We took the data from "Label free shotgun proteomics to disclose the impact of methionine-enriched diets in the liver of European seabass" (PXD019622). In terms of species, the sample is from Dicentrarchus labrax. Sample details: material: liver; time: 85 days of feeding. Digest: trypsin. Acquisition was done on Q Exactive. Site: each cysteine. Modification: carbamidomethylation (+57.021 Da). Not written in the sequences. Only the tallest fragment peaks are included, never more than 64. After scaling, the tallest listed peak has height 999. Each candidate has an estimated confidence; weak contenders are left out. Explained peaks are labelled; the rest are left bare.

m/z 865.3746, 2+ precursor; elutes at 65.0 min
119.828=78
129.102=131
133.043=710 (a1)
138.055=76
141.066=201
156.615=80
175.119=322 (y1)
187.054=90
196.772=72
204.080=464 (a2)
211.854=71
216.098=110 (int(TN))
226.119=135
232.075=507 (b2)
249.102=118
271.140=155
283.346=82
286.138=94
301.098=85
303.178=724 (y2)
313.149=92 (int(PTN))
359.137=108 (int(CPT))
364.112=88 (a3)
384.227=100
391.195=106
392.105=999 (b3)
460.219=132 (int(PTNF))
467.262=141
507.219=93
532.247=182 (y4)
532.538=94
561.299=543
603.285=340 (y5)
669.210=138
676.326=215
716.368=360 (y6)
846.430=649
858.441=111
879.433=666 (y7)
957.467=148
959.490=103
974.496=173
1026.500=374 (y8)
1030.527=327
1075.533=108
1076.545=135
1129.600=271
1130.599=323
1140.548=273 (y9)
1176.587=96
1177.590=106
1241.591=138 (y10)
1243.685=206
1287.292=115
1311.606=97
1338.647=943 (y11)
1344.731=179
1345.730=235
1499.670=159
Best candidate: CACPTNFYLANDQR (confidence 99%)
Mass error: -0.1 ppm; Explained intensity: 54%; Backbone bonds with an ion: 11 of 13; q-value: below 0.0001; Protein match: Low density lipoprotein receptor-related protein 1Ab (LOC127376798, A0A8C4EJQ8); Position in protein: 3315-3328; Organism: Dicentrarchus labrax; Precursor neutral mass: 1728.735 Da